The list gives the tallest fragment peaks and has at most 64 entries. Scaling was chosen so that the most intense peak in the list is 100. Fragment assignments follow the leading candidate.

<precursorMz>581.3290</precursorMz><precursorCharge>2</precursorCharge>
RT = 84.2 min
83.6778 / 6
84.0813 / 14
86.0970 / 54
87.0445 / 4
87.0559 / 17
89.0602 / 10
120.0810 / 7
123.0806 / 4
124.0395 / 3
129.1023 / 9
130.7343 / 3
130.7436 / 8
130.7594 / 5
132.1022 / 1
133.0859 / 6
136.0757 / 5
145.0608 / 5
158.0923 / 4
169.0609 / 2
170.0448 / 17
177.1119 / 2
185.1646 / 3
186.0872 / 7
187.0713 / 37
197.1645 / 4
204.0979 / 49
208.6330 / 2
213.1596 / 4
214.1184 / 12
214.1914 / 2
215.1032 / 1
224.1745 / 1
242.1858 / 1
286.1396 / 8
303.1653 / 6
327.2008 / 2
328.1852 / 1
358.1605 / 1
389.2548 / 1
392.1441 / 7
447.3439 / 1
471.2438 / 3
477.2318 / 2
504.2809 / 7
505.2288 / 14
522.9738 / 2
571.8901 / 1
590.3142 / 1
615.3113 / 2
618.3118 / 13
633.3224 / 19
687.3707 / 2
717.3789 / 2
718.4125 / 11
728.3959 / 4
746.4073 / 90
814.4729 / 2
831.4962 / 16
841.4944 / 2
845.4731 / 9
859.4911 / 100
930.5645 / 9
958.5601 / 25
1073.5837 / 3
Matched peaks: {"K-NH3 immonium": 84.0813, "L/I immonium": 86.0970, "N immonium": 87.0559, "F immonium": 120.0810, "int. LV-CO": 185.1646, "y2-H2O": 186.0872, "y2-NH3": 187.0713, "y2": 204.0979, "int. LV": 213.1596, "int. VN": 214.1184, "a2": 214.1914, "b2-H2O": 224.1745, "b2": 242.1858, "y3-NH3": 286.1396, "y3": 303.1653, "int. LVN": 327.2008, "int. DEI": 358.1605, "b3": 389.2548, "int. FDE": 392.1441, "int. DEIL": 471.2438, "b4": 504.2809, "int. IFDE": 505.2288, "b5-H2O": 615.3113, "b5": 633.3224, "a6": 718.4125, "b6-H2O": 728.3959, "b6": 746.4073, "a7": 831.4962, "b7": 859.4911, "a8": 930.5645, "b8": 958.5601}
Call: KIFDEILVNA - 99%
Modifications: none
Mass error: -0.6 ppm
Explained intensity: 79%
Measured neutral mass: 1160.643 Da
Order not shown by the fragments: K1-I2, N9-A10

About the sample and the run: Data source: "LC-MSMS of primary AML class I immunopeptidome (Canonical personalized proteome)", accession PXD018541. Origin (species): Homo sapiens. Protease: none. Analysis was carried out on Q Exactive HF.